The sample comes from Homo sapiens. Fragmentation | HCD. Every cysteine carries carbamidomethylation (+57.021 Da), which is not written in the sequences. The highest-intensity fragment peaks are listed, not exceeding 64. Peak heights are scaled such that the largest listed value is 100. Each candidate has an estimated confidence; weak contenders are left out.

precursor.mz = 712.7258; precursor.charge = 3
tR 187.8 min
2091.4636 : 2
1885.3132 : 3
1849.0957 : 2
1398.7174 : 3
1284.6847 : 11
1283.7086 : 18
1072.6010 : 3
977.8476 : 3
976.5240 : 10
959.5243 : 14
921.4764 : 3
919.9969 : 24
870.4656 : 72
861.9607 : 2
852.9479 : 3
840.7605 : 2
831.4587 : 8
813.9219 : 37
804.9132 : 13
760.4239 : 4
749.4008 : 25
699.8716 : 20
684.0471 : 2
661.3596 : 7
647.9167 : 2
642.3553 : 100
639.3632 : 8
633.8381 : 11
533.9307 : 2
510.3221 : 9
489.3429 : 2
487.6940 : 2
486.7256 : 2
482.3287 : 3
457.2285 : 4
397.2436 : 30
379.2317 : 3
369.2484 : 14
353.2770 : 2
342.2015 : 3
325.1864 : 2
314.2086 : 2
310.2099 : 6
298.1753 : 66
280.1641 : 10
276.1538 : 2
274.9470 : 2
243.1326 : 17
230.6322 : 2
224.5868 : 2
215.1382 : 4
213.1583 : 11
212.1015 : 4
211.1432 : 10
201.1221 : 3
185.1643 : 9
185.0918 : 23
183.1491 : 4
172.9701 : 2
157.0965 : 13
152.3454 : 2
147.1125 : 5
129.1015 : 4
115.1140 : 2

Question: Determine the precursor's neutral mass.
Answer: 2135.156 Da; that is (m/z − 1.00728) times 3.

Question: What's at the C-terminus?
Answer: Lysine [K].

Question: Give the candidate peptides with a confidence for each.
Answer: SPLVLEVDPNIQAVRTQEK (prob. 99%)

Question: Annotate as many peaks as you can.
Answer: 147.1125 y1, 276.1538 y2, 661.3596 y5, 760.4239 y6, 831.4587 y7, 959.5243 y8, 1072.6010 y9, 1283.7086 y11, 642.3553 y11++, 1398.7174 y12, 699.8716 y12++, 749.4008 y13++, 813.9219 y14++, 870.4656 y15++, 919.9969 y16++, 185.0918 b2, 298.1753 b3, 397.2436 b4, 510.3221 b5, 639.3632 b6, 129.1015 y1-H2O, 633.8381 y11-NH3++, 804.9132 y14-H2O++, 861.9607 y15-NH3++, 280.1641 b3-H2O, 379.2317 b4-H2O, 157.0965 a2, 369.2484 a4, 482.3287 a5, 183.1491 internal PL-CO, 185.1643 internal LV-CO, 211.1432 internal PL, 212.1015 internal PN, 213.1583 internal LV, 215.1382 internal LE-CO, 243.1326 internal LE, 310.2099 internal PLV, 325.1864 internal PNI, 342.2015 internal VLE, 457.2285 internal LEVD